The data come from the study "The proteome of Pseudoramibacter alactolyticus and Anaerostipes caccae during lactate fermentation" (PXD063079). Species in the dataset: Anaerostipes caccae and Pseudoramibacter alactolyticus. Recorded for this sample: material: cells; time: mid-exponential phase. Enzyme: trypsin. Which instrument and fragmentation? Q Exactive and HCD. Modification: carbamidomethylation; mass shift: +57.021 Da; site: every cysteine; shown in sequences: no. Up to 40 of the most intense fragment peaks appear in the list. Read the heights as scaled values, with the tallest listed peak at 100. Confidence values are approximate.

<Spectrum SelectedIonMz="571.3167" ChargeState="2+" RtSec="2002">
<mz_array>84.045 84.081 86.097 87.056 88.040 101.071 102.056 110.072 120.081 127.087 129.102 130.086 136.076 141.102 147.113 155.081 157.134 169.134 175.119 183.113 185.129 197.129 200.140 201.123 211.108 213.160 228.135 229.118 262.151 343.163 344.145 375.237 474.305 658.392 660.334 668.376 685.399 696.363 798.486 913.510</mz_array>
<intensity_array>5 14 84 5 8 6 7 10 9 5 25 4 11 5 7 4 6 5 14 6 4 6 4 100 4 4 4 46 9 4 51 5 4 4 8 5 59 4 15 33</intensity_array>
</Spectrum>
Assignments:
175.119,y1 +R
262.151,y2 +S
375.237,y3 +I
474.305,y4 +V
685.399,y6 +NP
798.486,y7 +I
913.510,y8 +D
229.118,b2 +DL
344.145,b3 +D
668.376,y6-17
211.108,b2-18
88.040,a1
201.123,a2
169.134,internal PV-28
197.129,internal PV
200.140,internal IN-28
213.160,internal VI
228.135,internal IN
343.163,internal DIN
86.097,imm L/I
87.056,imm N
Peptide: DLDINPVISR
How sure: very strong
PTMs: none
Molecular formula: C49H84N14O17
Mass error: +4.3 ppm
Backbone bonds with an ion: 7 of 9
Source protein: 3-oxoacyl-[acyl-carrier-protein] synthase 2 (fabF, E6MHX3)
Protein's organism: Pseudoramibacter alactolyticus
Residues whose order the peaks leave open: D1-L2, N5-P6